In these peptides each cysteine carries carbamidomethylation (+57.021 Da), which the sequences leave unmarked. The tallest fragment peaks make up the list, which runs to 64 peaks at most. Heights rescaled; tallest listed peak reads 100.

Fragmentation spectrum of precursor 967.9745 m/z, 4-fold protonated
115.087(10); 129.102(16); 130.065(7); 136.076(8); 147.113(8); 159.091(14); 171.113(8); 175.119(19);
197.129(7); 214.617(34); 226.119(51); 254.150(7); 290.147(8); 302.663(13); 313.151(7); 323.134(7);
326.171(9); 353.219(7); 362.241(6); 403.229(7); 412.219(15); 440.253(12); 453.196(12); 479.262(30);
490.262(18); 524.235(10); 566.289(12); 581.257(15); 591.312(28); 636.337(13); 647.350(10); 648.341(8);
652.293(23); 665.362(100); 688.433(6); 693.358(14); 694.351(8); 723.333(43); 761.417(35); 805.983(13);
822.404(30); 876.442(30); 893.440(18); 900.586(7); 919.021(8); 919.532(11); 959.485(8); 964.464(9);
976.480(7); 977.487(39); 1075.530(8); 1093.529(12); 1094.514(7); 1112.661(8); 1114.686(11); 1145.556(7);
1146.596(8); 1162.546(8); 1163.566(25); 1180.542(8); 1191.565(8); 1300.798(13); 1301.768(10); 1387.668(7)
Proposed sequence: no peptide assigned
Observed mass: 3867.869 Da

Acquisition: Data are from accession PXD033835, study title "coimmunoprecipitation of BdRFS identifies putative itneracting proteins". Taxon: Brachypodium distachyon. Conditions of this sample: material: leaf; health: healthy; extract: co-immunoprecipitation eluate, in-gel trypsin digest. Peptides were produced with trypsin as the protease. Mass spectrometer: Q Exactive HF. Fragmentation method: HCD.